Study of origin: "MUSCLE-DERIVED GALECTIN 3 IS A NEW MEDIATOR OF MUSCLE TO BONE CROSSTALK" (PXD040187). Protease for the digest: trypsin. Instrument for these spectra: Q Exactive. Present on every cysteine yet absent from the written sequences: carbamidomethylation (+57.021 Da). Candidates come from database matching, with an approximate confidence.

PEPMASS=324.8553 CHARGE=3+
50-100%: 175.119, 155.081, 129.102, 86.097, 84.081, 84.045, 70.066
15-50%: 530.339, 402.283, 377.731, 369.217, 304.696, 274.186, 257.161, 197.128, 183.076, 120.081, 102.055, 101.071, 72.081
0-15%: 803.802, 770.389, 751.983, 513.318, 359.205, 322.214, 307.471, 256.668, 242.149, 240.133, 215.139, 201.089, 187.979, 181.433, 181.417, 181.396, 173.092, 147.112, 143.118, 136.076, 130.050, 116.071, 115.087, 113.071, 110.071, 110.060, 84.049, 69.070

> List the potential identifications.
EAELQKVR 0.99

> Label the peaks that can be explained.
| m/z | ion |
|---|---|
| 175.119 | y1 +R |
| 274.186 | y2 +V |
| 402.283 | y3 +K |
| 530.339 | y4 +Q |
| 322.214 | y5++ +L |
| 201.089 | b2 +EA |
| 257.161 | y2-NH3 |
| 513.318 | y4-NH3 |
| 377.731 | y6-H2O++ |
| 183.076 | b2-H2O |
| 102.055 | a1 |
| 173.092 | a2 |
| 72.081 | imm V |
| 84.045 | imm E-H2O |
| 84.081 | imm K-NH3 |
| 86.097 | imm L/I |
| 101.071 | imm Q |

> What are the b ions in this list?
b2.

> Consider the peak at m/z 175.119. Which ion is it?
At m/z 175.119: y1, corresponding to the last residue (R), charge 1+.